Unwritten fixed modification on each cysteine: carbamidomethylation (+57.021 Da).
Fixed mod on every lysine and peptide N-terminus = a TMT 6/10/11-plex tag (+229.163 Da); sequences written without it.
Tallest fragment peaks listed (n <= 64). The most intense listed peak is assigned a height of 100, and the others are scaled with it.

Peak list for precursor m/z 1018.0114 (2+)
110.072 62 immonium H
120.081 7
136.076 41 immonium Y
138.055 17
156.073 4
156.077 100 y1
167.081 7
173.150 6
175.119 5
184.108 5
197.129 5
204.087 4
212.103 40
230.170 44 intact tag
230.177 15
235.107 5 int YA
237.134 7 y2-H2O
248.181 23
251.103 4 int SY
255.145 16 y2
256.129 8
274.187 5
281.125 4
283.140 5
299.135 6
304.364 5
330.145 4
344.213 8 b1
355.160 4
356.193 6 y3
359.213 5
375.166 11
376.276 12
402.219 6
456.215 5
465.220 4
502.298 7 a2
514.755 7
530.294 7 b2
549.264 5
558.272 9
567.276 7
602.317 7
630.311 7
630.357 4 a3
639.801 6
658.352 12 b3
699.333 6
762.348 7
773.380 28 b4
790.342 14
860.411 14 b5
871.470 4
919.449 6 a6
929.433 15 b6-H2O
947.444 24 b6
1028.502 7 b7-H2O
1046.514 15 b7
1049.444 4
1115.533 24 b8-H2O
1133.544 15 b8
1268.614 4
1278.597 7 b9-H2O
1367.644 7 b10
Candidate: NWQDSSVSYAAGALTVH (prob. 99%)
Chemical formula: C87[13C]4H136N23[15N]O29
Explained intensity: 61%
Bonds covered: 12 of 16
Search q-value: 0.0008
Species: Homo sapiens

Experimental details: The sample material stems from Homo sapiens. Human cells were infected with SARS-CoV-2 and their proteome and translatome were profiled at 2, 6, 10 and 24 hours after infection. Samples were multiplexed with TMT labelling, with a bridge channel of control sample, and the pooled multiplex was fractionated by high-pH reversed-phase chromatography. Enzyme: trypsin. Acquisition: HCD on Q Exactive HF.